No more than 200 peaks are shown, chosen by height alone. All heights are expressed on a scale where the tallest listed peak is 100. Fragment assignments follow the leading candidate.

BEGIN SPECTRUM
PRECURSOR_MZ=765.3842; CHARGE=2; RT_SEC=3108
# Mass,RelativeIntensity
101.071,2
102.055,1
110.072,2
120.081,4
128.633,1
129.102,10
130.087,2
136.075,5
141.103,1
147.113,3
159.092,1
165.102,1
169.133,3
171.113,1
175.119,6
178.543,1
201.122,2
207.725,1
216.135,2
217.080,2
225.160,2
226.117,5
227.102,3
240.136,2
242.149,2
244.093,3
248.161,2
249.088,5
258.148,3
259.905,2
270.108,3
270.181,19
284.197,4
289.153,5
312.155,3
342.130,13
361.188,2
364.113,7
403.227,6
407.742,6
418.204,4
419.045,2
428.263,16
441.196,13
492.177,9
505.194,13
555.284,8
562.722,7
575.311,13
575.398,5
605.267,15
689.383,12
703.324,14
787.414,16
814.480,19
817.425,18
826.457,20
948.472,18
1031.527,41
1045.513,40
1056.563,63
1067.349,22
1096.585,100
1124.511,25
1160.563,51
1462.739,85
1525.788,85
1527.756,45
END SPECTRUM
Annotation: 147.113 (y1); 689.383 (y6); 826.457 (y7); 249.088 (b2); 364.113 (b3); 492.177 (b4); 605.267 (b5); 129.102 (y1-H2O); 130.087 (y1-NH3); 258.148 (y2-NH3); 575.311 (y10-NH3²⁺); 1124.511 (b10-H2O); 101.071 (imm Q); 110.072 (imm H); 136.075 (imm Y)
Best match: [Formyl]-GYDQIVHDVSLQK
How sure: 0.35
Close rivals: other (confidence 0.65)
Precursor neutral mass: 1528.754 Da

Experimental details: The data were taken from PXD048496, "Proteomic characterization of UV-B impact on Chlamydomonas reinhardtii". Species sampled: Chlamydomonas reinhardtii. Recorded for this sample: material: cells, membrane-enriched pellet; treatment: UV-B; time: 16 h; medium: High Salt Medium. The peptides come from proteins digested with trypsin. These spectra were measured on Q Exactive HF.